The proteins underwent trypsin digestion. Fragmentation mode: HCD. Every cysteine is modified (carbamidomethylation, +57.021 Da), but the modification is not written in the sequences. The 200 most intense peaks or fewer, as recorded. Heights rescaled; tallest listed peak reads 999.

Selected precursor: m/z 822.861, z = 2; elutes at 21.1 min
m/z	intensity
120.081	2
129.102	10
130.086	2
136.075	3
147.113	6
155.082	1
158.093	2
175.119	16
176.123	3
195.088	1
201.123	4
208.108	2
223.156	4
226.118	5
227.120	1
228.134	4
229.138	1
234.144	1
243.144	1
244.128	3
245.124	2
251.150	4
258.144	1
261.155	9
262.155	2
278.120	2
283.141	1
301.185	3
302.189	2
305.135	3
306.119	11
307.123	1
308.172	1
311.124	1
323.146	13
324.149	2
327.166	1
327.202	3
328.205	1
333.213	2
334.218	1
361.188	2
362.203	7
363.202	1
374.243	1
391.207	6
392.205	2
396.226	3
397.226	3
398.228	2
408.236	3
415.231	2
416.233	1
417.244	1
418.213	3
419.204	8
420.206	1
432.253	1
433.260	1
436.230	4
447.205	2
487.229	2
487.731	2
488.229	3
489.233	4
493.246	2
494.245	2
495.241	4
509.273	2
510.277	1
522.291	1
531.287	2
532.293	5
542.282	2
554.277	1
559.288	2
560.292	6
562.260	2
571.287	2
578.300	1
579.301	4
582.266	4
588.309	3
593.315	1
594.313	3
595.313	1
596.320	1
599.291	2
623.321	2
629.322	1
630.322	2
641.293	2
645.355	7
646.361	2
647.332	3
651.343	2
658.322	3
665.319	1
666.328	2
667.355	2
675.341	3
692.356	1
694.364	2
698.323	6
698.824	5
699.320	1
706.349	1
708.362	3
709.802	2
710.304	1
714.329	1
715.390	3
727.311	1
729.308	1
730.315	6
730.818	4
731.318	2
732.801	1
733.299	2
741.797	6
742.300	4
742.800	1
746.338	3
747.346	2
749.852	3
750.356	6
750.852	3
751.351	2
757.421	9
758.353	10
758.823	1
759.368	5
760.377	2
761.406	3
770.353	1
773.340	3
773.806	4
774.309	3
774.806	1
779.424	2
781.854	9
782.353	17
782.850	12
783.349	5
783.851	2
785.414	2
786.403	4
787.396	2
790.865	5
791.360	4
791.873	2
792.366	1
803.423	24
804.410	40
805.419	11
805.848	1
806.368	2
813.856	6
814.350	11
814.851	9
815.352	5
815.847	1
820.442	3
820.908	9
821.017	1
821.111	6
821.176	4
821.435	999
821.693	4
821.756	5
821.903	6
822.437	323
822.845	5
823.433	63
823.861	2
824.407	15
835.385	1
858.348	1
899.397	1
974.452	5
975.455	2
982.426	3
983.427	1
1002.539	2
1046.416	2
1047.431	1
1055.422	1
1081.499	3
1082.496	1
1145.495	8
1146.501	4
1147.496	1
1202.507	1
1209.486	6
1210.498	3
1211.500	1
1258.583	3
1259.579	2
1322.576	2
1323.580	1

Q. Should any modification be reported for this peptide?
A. Yes, this peptide carries oxidation on M6 and oxidation on M8.

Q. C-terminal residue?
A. Lysine [K].

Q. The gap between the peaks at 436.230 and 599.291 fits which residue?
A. The interval measures 163.061 and matches tyrosine (Y), residue mass 163.063.

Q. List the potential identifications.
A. QGHIYM(ox)EM(ox)NFTNK [confident, 99%]

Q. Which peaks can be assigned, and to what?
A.
- y_1, 147.113
- y_2, 261.155
- y_3, 362.203
- y_4, 509.273
- y_5, 623.321
- y_6, 770.353
- y_7, 899.397
- y_8, 1046.416
- y_9, 1209.486
- y_10, 1322.576
- y_11++, 730.315
- y_12++, 758.823
- b_3, 323.146
- b_4, 436.230
- b_5, 599.291
- b_6, 746.338
- y_1-H2O, 129.102
- y_1-NH3, 130.086
- y_2-H2O, 243.144
- y_2-NH3, 244.128
- y_6-CH4SO, 706.349
- y_8-CH4SO, 982.426
- y_9-CH4SO, 1145.495
- y_10-CH4SO, 1258.583
- y_11-CH4SO++, 698.323
- b_3-H2O, 305.135
- b_3-NH3, 306.119
- b_4-H2O, 418.213
- b_4-NH3, 419.204
- b_5-NH3, 582.266
- b_6-NH3, 729.308
- b_7-NH3, 858.348
- a_2, 158.093
- a_4, 408.236
- precursor-CH4SO++, 790.865
- precursor-H2O++, 813.856
- precursor-NH3++, 814.350
- internal-GHI, 308.172
- Imm-F, 120.081
- Imm-Y, 136.075
- b_3-NH3 isotope, 307.123
- b_3 isotope, 324.149
- b_4-NH3 isotope, 420.206
- y_4 isotope, 510.277
- y_11-CH4SO++ isotope, 698.824
- y_11-CH4SO++ 2nd isotope, 699.320
- y_11++ isotope, 730.818
- y_11++ 2nd isotope, 731.318
- b_6 isotope, 747.346
- precursor-CH4SO++ isotope, 791.360
- precursor-NH3++ isotope, 814.851
- precursor-NH3++ 2nd isotope, 815.352
- precursor-NH3++ 3rd isotope, 815.847
- y_8-CH4SO isotope, 983.427
- y_9-CH4SO isotope, 1146.501
- y_9-CH4SO 2nd isotope, 1147.496
- y_9 isotope, 1210.498
- y_9 2nd isotope, 1211.500
- y_10-CH4SO isotope, 1259.579
- y_10 isotope, 1323.580

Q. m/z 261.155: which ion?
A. The peak at m/z 261.155 is y_2: the last 2 residues (NK), charge 1+.